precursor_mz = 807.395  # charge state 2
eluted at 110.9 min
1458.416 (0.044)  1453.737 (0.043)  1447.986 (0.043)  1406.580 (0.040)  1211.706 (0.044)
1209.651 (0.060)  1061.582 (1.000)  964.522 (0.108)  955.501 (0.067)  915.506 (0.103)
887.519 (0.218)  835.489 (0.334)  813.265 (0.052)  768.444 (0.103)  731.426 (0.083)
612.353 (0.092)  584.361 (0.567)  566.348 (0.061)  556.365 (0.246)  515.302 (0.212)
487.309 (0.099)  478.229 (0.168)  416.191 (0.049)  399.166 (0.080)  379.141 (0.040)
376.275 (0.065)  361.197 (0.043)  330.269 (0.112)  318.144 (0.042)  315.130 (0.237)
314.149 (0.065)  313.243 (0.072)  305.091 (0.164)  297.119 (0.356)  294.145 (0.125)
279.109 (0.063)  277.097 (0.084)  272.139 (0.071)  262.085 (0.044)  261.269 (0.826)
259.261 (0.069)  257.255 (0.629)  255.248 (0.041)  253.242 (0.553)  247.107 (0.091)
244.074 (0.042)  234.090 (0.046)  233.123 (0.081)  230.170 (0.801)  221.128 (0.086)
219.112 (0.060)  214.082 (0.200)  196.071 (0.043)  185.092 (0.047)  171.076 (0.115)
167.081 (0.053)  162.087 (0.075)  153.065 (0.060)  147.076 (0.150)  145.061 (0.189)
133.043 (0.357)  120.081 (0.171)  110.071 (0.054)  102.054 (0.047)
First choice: SGC[+57.0215]TFPEK[+229.1629]PSFQ
Probability correct: 99%
Modified residues: carbamidomethylation on C3 and a TMT 6/10/11-plex tag on K8 | Calculated monoisotopic mass: 1612.7758 Da | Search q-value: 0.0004 | Observed mass: 1612.775 Da | Order taken from the database: S1-G2, T4-F5, P9-S10
Peaks accounted for:
102.054 → imm. E
120.081 → imm. F
133.043 → imm. C(cam)
145.061 → b2+
147.076 → y1+
230.170 → cleaved tag
277.097 → a3+
294.145 → y2+
305.091 → b3+
478.229 → y4+
566.348 → int(PEK[+229.1629]-H2O)
584.361 → int(PEK[+229.1629])
731.426 → int(FPEK[+229.1629])
768.444 → int(PEK[+229.1629]PS)
835.489 → y5+
964.522 → y6+
1061.582 → y7+

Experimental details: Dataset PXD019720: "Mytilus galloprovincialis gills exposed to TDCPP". The sample was taken from Mytilus galloprovincialis. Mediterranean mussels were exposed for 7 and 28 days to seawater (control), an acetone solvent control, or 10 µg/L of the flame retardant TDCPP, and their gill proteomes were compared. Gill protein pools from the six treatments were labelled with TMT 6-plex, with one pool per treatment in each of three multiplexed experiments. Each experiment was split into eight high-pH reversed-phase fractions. Conditions of this sample: run type: fraction series; material: gills; mixed conditions: control, solvent control (acetone) and TDCPP 10 µg/L at 7 and 28 days; extract: high pH reversed-phase peptide fraction; fraction: fraction 4. The peptides result from digestion with trypsin. Instrument | LTQ Orbitrap Elite.